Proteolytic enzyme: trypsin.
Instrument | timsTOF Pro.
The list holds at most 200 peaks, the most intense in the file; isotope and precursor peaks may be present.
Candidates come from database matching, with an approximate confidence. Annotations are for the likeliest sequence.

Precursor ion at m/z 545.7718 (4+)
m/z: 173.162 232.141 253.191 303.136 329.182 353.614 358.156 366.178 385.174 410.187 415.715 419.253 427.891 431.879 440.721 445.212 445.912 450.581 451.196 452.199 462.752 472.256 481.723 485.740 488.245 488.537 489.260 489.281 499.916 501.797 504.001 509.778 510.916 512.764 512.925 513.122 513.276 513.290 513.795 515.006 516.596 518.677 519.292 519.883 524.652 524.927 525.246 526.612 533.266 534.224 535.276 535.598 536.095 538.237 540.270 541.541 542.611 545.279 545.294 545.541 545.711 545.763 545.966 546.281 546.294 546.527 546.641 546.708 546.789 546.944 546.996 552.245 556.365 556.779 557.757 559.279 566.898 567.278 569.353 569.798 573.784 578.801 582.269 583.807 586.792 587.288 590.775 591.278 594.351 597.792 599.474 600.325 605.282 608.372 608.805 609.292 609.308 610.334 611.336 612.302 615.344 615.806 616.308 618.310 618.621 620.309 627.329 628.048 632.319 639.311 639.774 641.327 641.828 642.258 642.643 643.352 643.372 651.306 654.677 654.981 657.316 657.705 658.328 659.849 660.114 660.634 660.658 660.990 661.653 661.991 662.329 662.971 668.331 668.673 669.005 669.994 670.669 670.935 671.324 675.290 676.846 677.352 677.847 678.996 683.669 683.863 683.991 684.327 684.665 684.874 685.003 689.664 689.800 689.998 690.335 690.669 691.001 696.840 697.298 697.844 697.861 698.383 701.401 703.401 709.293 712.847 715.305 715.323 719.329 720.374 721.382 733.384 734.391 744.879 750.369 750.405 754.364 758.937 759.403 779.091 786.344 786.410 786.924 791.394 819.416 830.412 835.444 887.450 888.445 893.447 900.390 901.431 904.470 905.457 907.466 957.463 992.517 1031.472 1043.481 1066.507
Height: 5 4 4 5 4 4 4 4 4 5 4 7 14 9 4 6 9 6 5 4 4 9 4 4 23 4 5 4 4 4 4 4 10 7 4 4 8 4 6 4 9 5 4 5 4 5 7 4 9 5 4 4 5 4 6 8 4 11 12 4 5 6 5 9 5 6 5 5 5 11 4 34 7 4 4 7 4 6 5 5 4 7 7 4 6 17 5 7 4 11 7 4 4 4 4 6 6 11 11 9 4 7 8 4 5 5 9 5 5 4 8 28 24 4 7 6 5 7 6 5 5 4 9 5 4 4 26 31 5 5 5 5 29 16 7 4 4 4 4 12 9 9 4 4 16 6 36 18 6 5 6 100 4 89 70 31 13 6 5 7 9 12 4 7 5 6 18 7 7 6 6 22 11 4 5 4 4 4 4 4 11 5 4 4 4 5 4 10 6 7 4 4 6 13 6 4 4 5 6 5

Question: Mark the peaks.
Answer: [(451.196, "y(3)+ +M(+15.99)ER"), (552.245, "y(4)+ +T"), (715.305, "y(5)+ +Y"), (358.156, "y(5)++"), (786.344, "y(6)+ +A"), (1043.481, "y(9)+ +SGL"), (590.775, "y(10)++ +H"), (696.840, "y(12)++ +IV"), (754.364, "y(13)++ +D"), (660.658, "y(18)+++"), (689.664, "y(19)+++ +S"), (329.182, "b(4)+"), (641.327, "b(13)++"), (427.891, "b(13)+++"), (697.861, "b(14)++ +L"), (733.384, "b(15)++ +A"), (489.260, "b(15)+++"), (488.245, "y(4)-CH4SO+"), (651.306, "y(5)-CH4SO+"), (697.298, "y(5)-H2O+"), (582.269, "y(10)-NH3++"), (632.319, "b(13)-H2O++"), (591.278, "y(10)++ isotope"), (641.828, "b(13)++ isotope"), (660.990, "y(18)+++ isotope"), (689.998, "y(19)+++ isotope"), (690.335, "y(19)+++ 2nd isotope"), (690.669, "y(19)+++ 3rd isotope")]

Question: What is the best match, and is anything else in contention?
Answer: ISGASEKDIVHSGLAYTM(+15.99)ER [99%]

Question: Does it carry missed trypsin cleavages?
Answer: Missed cleavage count: 1; located after K7.

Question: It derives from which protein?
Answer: Glutamate dehydrogenase 1, mitochondrial (GLUD1, P00366), residues 497 to 516.

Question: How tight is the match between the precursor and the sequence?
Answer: theoretical_mz=545.7718; error=+0.1 ppm.

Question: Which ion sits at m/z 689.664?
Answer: The ion y(19)+++ accounts for m/z 689.664: the last 19 residues (SGASEKDIVHSGLAYTMER), charge 3+.